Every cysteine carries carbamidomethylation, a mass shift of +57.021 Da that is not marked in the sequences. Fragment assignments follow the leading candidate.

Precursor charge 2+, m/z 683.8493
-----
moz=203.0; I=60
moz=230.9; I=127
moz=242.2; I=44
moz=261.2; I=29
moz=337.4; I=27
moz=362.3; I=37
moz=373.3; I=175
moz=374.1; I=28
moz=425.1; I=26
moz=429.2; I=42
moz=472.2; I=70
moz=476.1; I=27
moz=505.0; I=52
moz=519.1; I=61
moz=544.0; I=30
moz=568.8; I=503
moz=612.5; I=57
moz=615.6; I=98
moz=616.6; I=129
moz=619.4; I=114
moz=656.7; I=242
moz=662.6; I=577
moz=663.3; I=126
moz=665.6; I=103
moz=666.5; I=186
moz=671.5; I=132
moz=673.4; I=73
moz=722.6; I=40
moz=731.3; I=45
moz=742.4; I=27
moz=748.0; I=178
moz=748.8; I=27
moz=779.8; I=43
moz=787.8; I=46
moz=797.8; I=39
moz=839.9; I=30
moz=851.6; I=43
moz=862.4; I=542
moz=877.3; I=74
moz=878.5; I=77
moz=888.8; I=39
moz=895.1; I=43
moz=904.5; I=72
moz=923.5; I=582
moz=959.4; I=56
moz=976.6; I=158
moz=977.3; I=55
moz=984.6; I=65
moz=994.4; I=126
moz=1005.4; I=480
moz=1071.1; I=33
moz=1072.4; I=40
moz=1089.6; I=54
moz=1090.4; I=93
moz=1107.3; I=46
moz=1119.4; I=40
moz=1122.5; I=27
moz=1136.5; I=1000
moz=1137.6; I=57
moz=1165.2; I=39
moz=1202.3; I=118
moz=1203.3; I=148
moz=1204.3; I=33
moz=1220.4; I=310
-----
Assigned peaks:
* 373.3 = y3 +LIK
* 472.2 = y4 +V
* 619.4 = y5 +F
* 862.4 = y7 +NE
* 1005.4 = y8 +E[+14.0157]
* 1136.5 = y9 +M
* 568.8 = y9²⁺
* 230.9 = b2 +TE
* 362.3 = b3 +M
* 505.0 = b4 +E[+14.0157]
* 895.1 = b7 +NEF
* 994.4 = b8 +V
* 1107.3 = b9 +L
* 1220.4 = b10 +I
* 242.2 = y2-H2O
* 1119.4 = y9-NH3
* 877.3 = b7-H2O
* 977.3 = b8-NH3
* 1089.6 = b9-H2O
* 1090.4 = b9-NH3
* 1202.3 = b10-H2O
* 1203.3 = b10-NH3
* 203.0 = a2
* 1137.6 = y9+i
* 1204.3 = b10-NH3+i
Candidate: TEME[+14.0157]NEFVLIK
Certainty: probable
Theoretical neutral mass: 1365.6850 Da
Share of listed intensity explained: 54%
Bonds covered: 8 of 10
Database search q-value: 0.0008
Protein: Keratin, type II cytoskeletal 8 (KRT8, P05787)
Location: 187-197
Protein's organism: Homo sapiens

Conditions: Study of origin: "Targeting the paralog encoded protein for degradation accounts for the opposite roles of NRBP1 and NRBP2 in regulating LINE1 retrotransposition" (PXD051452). The analysed material came from Homo sapiens. Experimental condition: strain: MCF-7; material: cells; extract: immunoprecipitate, in-gel trypsin digest. Digest: trypsin. Low-resolution MS/MS; allow 0.5 m/z on fragment masses.